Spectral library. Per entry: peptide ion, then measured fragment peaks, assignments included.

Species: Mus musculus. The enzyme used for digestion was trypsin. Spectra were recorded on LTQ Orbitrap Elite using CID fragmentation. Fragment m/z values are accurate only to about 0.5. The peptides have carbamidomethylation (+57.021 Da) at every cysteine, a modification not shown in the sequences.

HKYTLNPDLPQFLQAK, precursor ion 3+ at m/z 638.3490
213.11 7
218.12 4 y_2
226.12 7
326.22 3
346.30 4 y_3
370.75 4
372.40 4
416.17 11 y_7 2+
416.94 5
459.33 9 y_4
476.05 4
485.51 13 b_8 2+
522.40 5
523.54 4
524.69 4
527.86 8
533.59 12
541.82 25 b_9 2+
542.55 3
565.72 4
578.97 23 y_10 2+
590.46 4 b_10 2+
593.50 4
606.54 14 y_5
609.40 5
610.36 5
619.48 7
620.35 10
621.44 8
625.26 3
734.55 7 y_6
740.50 7 b_6-NH3
757.38 30 b_6
758.48 6 b_6 M+1
831.48 100 y_7
832.65 29 y_7 M+1
944.72 6 y_8
945.63 5
1082.60 10 b_9
1156.74 8 y_10
Probability: 0.99